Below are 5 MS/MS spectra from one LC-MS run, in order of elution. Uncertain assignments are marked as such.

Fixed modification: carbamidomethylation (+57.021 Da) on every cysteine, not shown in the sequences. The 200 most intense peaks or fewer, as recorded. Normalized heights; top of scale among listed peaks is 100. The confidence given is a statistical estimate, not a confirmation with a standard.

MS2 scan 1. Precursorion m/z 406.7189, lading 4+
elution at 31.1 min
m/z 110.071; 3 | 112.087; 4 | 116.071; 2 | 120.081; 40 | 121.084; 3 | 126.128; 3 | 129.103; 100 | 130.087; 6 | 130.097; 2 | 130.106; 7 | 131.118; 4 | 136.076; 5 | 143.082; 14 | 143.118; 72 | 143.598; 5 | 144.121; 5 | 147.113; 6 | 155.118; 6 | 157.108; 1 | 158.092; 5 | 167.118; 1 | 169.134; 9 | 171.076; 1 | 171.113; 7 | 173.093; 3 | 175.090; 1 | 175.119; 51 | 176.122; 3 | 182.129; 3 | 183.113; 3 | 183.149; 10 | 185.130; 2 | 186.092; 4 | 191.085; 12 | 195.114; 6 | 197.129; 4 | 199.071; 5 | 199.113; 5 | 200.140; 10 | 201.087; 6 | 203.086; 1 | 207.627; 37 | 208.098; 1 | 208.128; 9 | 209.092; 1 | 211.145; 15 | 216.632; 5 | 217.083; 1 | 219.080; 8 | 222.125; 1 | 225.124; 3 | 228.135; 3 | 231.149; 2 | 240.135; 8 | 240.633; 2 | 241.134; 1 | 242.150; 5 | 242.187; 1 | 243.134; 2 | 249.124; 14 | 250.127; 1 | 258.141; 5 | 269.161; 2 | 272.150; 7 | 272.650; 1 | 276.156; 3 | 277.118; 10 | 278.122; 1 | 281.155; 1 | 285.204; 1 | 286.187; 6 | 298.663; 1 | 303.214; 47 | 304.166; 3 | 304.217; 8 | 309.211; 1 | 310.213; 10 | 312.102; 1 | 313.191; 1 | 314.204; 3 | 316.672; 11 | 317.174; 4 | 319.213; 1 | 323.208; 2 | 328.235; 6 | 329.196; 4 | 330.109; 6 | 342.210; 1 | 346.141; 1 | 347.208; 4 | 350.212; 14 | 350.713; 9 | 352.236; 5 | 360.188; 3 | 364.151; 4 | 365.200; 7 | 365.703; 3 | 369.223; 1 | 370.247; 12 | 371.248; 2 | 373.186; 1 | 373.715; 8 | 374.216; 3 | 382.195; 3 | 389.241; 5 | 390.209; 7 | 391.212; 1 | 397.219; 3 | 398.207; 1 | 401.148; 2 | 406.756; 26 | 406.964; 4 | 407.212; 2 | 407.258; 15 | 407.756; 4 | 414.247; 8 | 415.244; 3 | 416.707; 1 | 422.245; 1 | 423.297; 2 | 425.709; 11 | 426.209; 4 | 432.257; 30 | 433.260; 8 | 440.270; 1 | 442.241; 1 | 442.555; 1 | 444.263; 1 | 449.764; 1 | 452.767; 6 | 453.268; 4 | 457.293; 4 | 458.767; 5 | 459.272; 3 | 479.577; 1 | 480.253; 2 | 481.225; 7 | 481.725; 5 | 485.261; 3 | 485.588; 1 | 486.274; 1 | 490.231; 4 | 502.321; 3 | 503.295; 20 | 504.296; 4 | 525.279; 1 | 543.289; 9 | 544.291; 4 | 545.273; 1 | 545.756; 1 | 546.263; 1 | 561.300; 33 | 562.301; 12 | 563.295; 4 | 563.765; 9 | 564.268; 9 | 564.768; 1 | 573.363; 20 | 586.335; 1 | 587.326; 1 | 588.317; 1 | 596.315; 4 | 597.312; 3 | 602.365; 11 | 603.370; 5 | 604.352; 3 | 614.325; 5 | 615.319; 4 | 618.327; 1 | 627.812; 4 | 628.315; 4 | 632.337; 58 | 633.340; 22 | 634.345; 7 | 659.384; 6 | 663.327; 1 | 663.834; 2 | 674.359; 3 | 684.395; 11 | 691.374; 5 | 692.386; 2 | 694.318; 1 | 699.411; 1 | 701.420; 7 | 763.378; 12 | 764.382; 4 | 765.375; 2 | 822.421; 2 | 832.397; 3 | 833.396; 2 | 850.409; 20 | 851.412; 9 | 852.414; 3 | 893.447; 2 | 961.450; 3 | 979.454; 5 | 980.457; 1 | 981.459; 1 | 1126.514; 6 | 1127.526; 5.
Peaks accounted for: 112.087 imm R-NH3; 120.081 imm F; 121.084 imm F isotope; 143.118 a2; 143.598 y2-NH3^2; 144.121 a2 isotope; 157.108 y1-H2O; 158.092 y1-NH3; 171.113 b2; 173.093 internal AE-CO; 175.090 internal MA-CO; 175.119 y1; 176.122 y1 isotope; 191.085 internal SM-CO; 199.071 internal ES-H2O; 200.140 internal KA; 201.087 internal AE; 203.086 internal MA; 207.627 y3-H2O^2; 208.128 y3-H2O^2 isotope; 216.632 y3^2; 217.083 internal ES; 219.080 internal SM; 242.187 internal LK; 249.124 internal FE-CO; 250.127 internal FE-CO isotope; 272.150 y4-H2O^2; 272.650 y4-H2O^2 isotope; 277.118 internal FE; 278.122 internal FE isotope; 281.155 y4^2; 285.204 y2-H2O; 286.187 y2-NH3; 303.214 y2; 304.217 y2 isotope; 314.204 b6-H2O^2; 316.672 y5^2; 317.174 y5^2 isotope; 323.208 b6^2; 328.235 internal KAK; 346.141 internal FES-H2O; 347.208 internal AKF; 352.236 b4-H2O; 364.151 internal FES; 370.247 b4; 371.248 b4 isotope; 373.186 y6-H2O^2; 382.195 y6^2; 398.207 b11^3; 414.247 y3-H2O; 416.707 y7-H2O^2; 422.245 b8-H2O^2; 425.709 y7^2; 426.209 y7^2 isotope; 432.257 y3; 433.260 y3 isotope; 442.555 y11^3; 481.225 y8-H2O^2; 481.725 y8-H2O^2 isotope; 490.231 y8^2; 543.289 y4-H2O; 544.291 y4-H2O isotope; 561.300 y4; 562.301 y4 isotope; 563.765 y9^2; 564.268 y9^2 isotope; 564.768 y9^2 2nd isotope; 614.325 y5-H2O; 627.812 y10^2; 628.315 y10^2 isotope; 632.337 y5; 633.340 y5 isotope; 634.345 y5 2nd isotope; 663.327 y11^2; 663.834 y11^2 isotope; 763.378 y6; 764.382 y6 isotope; 832.397 y7-H2O; 833.396 y7-H2O isotope; 850.409 y7; 851.412 y7 isotope; 852.414 y7 2nd isotope; 961.450 y8-H2O; 979.454 y8; 980.457 y8 isotope; 981.459 y8 2nd isotope; 1126.514 y9; 1127.526 y9 isotope
Best hit: GLKAKFESMAEEKR (prob. 99%)
Mass error: +0.9 ppm
Intensity explained: 58%
Backbone bonds with an ion: 12 of 13
Organism: Homo sapiens

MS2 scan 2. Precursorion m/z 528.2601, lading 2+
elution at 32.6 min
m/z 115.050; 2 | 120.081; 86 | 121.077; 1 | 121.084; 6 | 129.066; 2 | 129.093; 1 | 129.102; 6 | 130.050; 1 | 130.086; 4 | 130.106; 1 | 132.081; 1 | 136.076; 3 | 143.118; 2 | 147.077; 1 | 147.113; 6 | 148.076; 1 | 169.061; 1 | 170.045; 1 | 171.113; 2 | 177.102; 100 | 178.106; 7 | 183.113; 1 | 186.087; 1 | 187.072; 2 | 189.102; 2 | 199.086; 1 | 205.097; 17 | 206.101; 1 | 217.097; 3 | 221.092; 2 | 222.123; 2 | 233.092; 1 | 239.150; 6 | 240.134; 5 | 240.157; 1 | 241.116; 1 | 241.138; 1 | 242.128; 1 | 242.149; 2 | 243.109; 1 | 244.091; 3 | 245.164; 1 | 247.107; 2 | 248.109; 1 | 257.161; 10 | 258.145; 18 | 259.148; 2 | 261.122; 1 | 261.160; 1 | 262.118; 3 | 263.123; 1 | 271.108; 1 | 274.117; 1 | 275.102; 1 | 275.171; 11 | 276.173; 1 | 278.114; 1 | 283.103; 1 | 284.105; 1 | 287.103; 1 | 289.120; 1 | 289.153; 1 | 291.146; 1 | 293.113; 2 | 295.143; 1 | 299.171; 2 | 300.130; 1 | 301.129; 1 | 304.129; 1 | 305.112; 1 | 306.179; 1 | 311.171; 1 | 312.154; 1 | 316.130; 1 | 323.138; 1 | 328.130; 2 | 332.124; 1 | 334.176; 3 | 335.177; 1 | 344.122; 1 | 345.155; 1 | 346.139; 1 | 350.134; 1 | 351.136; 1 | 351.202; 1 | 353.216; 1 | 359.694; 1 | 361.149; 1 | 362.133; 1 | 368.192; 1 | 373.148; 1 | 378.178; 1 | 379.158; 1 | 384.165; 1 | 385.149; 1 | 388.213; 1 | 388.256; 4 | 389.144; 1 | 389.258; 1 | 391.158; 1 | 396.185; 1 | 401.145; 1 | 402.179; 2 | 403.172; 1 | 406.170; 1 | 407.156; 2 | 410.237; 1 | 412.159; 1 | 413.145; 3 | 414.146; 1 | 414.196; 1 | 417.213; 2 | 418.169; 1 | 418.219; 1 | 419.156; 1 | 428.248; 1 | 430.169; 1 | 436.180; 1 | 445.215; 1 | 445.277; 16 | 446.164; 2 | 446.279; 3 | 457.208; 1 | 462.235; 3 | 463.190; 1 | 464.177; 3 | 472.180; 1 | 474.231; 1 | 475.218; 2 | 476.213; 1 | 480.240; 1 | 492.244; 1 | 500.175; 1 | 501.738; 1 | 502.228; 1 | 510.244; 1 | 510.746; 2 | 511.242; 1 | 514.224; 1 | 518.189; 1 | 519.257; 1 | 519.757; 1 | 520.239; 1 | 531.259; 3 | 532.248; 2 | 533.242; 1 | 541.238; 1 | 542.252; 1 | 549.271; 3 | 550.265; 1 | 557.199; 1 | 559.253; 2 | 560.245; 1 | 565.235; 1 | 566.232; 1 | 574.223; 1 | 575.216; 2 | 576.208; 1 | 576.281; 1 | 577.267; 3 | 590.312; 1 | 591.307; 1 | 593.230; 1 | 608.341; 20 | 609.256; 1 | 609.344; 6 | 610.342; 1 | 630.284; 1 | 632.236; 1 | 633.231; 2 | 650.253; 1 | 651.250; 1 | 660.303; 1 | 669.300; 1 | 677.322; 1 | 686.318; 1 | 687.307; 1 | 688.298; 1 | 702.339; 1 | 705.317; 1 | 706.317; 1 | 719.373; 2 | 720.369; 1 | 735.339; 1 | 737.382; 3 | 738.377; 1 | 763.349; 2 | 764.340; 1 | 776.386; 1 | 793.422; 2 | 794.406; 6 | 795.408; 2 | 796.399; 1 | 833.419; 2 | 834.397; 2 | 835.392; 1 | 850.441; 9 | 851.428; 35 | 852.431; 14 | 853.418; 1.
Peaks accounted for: 115.050 internal GG; 120.081 imm F; 121.084 imm F isotope; 129.102 y1-H2O; 130.086 y1-NH3; 130.106 y1-H2O isotope; 136.076 imm Y; 143.118 internal GI-CO; 147.113 y1; 171.113 internal GI; 177.102 a2; 178.106 a2 isotope; 187.072 internal GQ[Deamidated]; 205.097 b2; 206.101 b2 isotope; 221.092 internal YG; 242.149 internal IQ; 244.091 internal GGQ[Deamidated]; 257.161 y2-H2O; 258.145 y2-NH3; 259.148 y2-NH3 isotope; 262.118 b3; 263.123 b3 isotope; 275.171 y2; 276.173 y2 isotope; 293.113 internal Q[Deamidated]Y; 299.171 internal GIQ; 301.129 b4-H2O; 334.176 internal YGI; 335.177 internal YGI isotope; 350.134 internal GQ[Deamidated]Y; 351.136 internal GQ[Deamidated]Y isotope; 388.256 y3; 389.258 y3 isotope; 391.158 internal FGGQ[Deamidated]; 407.156 internal GGQ[Deamidated]Y; 428.248 y4-NH3; 430.169 b5-H2O; 445.277 y4; 446.279 y4 isotope; 462.235 internal YGIQ; 519.257 parent-H2O^2; 519.757 parent-H2O^2 isotope; 593.230 b6-H2O; 608.341 y5; 609.344 y5 isotope; 610.342 y5 2nd isotope; 650.253 b7-H2O; 651.250 b7-H2O isotope; 737.382 y6; 794.406 y7; 795.408 y7 isotope; 834.397 y8-NH3; 851.428 y8; 852.431 y8 isotope
Best hit: GFGGQ[Deamidated]YGIQK (prob. 99%)
Mass error: -2.6 ppm
Intensity explained: 76%
Backbone bonds with an ion: 8 of 9
Organism: Homo sapiens

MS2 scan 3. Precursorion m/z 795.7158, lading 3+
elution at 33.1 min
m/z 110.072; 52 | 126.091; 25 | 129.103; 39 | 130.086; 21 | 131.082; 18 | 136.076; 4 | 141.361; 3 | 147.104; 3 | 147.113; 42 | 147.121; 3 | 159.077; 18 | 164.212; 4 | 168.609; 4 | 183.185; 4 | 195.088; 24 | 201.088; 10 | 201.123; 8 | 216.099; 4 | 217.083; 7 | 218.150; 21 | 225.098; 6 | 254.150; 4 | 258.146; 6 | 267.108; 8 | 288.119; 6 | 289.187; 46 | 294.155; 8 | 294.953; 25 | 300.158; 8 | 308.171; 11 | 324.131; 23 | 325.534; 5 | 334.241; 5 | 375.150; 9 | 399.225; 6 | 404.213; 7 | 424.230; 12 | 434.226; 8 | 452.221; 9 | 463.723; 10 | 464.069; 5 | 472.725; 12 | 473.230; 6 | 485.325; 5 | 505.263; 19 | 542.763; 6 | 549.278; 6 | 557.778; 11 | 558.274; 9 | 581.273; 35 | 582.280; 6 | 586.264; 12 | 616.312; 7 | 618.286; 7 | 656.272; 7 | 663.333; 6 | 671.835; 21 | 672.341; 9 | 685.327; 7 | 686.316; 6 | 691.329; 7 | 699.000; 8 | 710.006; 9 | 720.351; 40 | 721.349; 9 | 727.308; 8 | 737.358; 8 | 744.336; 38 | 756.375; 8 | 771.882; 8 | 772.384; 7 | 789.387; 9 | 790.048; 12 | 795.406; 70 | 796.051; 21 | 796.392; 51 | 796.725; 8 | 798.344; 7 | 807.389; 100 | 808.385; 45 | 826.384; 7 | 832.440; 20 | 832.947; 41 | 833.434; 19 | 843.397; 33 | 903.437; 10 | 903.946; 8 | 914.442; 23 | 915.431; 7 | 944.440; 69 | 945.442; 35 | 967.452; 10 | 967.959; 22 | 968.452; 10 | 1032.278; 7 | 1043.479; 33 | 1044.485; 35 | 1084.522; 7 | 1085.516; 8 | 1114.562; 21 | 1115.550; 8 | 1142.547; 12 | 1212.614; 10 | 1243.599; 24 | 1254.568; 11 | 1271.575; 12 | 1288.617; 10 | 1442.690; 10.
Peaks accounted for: 110.072 imm H; 126.091 imm K(ac)-NH3; 129.103 y1-H2O; 130.086 y1-NH3; 131.082 a2; 136.076 imm Y; 147.113 y1; 159.077 b2; 195.088 internal GH; 201.088 internal AE; 201.123 y2-NH3; 216.099 internal SQ; 217.083 internal TD; 218.150 y2; 225.098 internal HS; 258.146 b3; 267.108 internal HE; 288.119 internal TDA; 289.187 y3; 294.155 internal VGH; 300.158 internal EK[Acetyl]; 308.171 internal K[Acetyl]H; 324.131 internal GHE; 399.225 internal VEK[Acetyl]; 404.213 y4; 424.230 a5; 452.221 b5; 463.723 y9-H2O^2; 472.725 y9^2; 473.230 y9^2 isotope; 505.263 y5; 557.778 y10^2; 581.273 b6; 582.280 b6 isotope; 671.835 y12^2; 672.341 y12^2 isotope; 710.006 y19^3; 720.351 y7; 721.349 y7 isotope; 744.336 b7; 771.882 y14^2; 772.384 y14^2 isotope; 789.387 y8-H2O; 790.048 parent-NH3^3; 807.389 y8; 808.385 y8 isotope; 843.397 b8; 914.442 b9; 944.440 y9; 945.442 y9 isotope; 967.452 y17^2; 967.959 y17^2 isotope; 968.452 y17^2 2nd isotope; 1043.479 b10; 1044.485 b10 isotope; 1114.562 y10; 1142.547 b11; 1243.599 y11; 1271.575 b12
Best hit: SAVGHEYVAEVEK[Acetyl]HSSQTDAAK (prob. 99%)
Mass error: +0.5 ppm
Intensity explained: 69%
Backbone bonds with an ion: 18 of 21
Organism: Homo sapiens

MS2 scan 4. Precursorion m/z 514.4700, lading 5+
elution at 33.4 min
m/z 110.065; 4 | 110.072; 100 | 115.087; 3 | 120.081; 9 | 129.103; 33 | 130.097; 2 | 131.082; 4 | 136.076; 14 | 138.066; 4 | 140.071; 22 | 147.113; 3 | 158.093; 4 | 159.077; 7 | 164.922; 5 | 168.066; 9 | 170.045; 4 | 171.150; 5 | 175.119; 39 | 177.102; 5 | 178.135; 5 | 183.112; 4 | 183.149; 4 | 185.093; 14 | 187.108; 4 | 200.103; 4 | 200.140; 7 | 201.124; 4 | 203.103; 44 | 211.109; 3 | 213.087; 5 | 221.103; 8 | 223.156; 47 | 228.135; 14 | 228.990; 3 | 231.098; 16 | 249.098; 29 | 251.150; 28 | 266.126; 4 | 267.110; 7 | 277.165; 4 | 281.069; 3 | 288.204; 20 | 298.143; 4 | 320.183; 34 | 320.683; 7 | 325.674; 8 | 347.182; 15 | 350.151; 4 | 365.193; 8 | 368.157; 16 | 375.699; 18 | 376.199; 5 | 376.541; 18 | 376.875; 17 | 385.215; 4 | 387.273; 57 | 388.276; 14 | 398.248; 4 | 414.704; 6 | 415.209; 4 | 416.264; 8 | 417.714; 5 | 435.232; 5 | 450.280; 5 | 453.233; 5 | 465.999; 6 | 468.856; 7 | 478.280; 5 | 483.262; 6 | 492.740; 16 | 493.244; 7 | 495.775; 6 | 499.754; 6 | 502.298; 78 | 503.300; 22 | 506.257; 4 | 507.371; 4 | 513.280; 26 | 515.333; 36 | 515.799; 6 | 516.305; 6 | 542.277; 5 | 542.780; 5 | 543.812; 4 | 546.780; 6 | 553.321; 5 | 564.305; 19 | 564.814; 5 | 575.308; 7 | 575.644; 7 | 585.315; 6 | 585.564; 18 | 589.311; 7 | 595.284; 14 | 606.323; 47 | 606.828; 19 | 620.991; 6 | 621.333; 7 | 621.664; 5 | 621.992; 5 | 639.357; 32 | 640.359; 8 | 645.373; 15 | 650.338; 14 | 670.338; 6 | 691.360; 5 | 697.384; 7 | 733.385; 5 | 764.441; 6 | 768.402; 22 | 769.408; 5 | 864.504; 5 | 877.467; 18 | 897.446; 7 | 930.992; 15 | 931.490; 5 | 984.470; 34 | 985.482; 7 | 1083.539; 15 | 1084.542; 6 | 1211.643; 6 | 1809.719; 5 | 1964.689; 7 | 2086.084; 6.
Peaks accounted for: 110.072 imm H; 158.093 y1-NH3; 175.119 y1; 187.108 internal VS; 200.140 internal IN-CO; 203.103 a2; 213.087 b2-H2O; 223.156 internal HI-CO; 228.135 internal IN; 231.098 b2; 249.098 internal EH-H2O; 251.150 internal HI; 266.126 internal HQ; 267.110 internal EH; 288.204 y2; 298.143 b5^2; 320.183 y5^2; 320.683 y5^2 isotope; 350.151 b3-H2O; 365.193 internal HIN; 368.157 b3; 375.699 y6-H2O^2; 376.199 y6-H2O^2 isotope; 387.273 y3; 388.276 y3 isotope; 414.704 b7-NH3^2; 415.209 b7-NH3^2 isotope; 453.233 b11^3; 478.280 internal HINI; 492.740 y8^2; 493.244 y8^2 isotope; 502.298 y4; 503.300 y4 isotope; 513.280 internal QLRN[Deamidated]; 542.277 y9^2; 542.780 y9^2 isotope; 575.308 y14^3; 575.644 y14^3 isotope; 595.284 b5; 606.323 y10^2; 606.828 y10^2 isotope; 620.991 y15^3; 639.357 y5; 640.359 y5 isotope; 768.402 y6; 769.408 y6 isotope; 897.446 y7; 930.992 y15^2; 931.490 y15^2 isotope; 984.470 y8; 985.482 y8 isotope; 1083.539 y9; 1084.542 y9 isotope; 1211.643 y10
Best hit: TEHINIHQLRN[Deamidated]KVSEEHDVLR (prob. 75%); TEHINIHQ[Deamidated]LRNKVSEEHDVLR (prob. 20%)
Too few site-determining ions to place the modification firmly.
Organism: Homo sapiens

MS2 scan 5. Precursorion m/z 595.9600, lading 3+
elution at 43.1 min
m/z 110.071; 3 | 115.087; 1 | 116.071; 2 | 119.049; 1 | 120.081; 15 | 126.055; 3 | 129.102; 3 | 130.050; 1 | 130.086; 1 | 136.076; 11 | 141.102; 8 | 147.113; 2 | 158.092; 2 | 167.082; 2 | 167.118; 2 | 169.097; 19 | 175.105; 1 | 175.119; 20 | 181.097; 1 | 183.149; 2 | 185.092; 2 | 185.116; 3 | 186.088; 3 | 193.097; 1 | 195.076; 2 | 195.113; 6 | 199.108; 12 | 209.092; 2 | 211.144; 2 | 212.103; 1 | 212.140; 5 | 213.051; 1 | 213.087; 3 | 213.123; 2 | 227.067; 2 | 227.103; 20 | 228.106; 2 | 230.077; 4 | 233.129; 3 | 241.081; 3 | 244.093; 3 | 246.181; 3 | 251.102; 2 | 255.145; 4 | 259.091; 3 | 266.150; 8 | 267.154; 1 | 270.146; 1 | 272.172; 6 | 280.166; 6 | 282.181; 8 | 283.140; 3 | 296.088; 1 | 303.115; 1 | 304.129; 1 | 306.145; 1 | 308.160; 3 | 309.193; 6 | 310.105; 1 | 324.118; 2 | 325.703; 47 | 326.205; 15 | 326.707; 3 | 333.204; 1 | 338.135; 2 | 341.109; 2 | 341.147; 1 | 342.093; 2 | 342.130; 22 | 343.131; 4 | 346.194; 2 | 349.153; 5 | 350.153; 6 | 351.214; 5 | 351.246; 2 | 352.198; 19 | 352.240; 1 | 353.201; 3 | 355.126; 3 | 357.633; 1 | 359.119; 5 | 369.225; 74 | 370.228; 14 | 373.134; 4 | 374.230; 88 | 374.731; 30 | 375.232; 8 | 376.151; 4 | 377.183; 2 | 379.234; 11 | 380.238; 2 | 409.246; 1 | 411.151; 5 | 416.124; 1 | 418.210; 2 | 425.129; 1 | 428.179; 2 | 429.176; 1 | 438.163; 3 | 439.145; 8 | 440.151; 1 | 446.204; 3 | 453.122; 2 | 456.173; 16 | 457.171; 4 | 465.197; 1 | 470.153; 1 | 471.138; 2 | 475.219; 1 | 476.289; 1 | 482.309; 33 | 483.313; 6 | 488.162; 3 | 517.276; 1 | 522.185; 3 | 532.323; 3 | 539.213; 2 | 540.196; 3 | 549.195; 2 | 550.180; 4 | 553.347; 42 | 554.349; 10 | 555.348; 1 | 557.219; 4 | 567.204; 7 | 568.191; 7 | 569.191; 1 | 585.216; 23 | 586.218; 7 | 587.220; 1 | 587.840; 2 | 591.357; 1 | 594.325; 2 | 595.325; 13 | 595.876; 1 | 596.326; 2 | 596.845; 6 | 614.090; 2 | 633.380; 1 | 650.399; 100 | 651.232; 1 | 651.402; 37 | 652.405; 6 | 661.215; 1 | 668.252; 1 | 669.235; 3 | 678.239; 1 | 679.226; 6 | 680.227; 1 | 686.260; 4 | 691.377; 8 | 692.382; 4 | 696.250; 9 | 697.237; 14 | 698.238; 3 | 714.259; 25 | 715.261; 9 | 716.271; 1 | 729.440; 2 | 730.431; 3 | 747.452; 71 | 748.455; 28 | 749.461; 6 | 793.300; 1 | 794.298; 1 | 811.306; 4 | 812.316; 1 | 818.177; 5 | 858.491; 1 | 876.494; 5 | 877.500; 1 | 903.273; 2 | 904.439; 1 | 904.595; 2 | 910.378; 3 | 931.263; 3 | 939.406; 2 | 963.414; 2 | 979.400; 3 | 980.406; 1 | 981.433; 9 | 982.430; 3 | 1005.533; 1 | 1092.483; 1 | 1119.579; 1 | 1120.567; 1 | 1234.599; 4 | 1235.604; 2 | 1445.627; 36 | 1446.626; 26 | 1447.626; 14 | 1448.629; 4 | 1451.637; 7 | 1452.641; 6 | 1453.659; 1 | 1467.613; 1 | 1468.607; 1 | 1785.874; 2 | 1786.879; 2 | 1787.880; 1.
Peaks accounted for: 141.102 internal PA-CO; 158.092 y1-NH3; 167.118 internal PP-CO; 169.097 internal PA; 175.119 y1; 183.149 internal LP-CO; 185.092 a2; 185.116 y3^2; 195.076 b2-H2O; 195.113 internal PP; 199.108 internal PE-CO; 209.092 internal PE-H2O; 211.144 internal LP; 213.087 b2; 227.103 internal PE; 228.106 internal PE isotope; 230.077 internal DN; 241.081 internal EE-H2O; 244.093 internal NE; 255.145 y2-NH3; 259.091 internal EE; 266.150 internal PPA; 267.154 internal PPA isotope; 272.172 y2; 282.181 internal PAL; 308.160 b3-H2O; 324.118 internal PED-H2O; 325.703 y6^2; 326.205 y6^2 isotope; 326.707 y6^2 2nd isotope; 341.109 internal EDN-H2O; 342.130 internal PED; 343.131 internal PED isotope; 351.214 y3-H2O; 352.198 y3-NH3; 353.201 y3-NH3 isotope; 355.126 internal NEE-H2O; 359.119 internal EDN; 369.225 y3; 370.228 y3 isotope; 373.134 internal NEE; 374.230 y7^2; 374.731 y7^2 isotope; 375.232 y7^2 2nd isotope; 379.234 internal PPAL; 380.238 internal PPAL isotope; 456.173 internal PEDN; 457.171 internal PEDN isotope; 476.289 internal PPALP; 482.309 y4; 483.313 y4 isotope; 488.162 internal EDNE; 553.347 y5; 554.349 y5 isotope; 555.348 y5 2nd isotope; 585.216 internal PEDNE; 586.218 internal PEDNE isotope; 587.220 internal PEDNE 2nd isotope; 650.399 y6; 651.402 y6 isotope; 652.405 y6 2nd isotope; 714.259 internal PEDNEE; 715.261 internal PEDNEE isotope; 716.271 internal PEDNEE 2nd isotope; 730.431 y7-NH3; 747.452 y7; 748.455 y7 isotope; 749.461 y7 2nd isotope; 858.491 y8-H2O; 876.494 y8; 877.500 y8 isotope; 910.378 b8; 1005.533 y9; 1119.579 y10; 1234.599 y11; 1235.604 y11 isotope; 1785.874 parent; 1786.879 parent isotope; 1787.880 parent 2nd isotope
Best hit: [Gln->pyro-Glu]-QTLPEDNEEPPALPPR (prob. 99%)
Mass error: +0.0 ppm
Intensity explained: 70%
Backbone bonds with an ion: 12 of 15
Organism: Homo sapiens

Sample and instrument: Species sampled: Homo sapiens. Digestion: trypsin. Method used for fragmentation: HCD.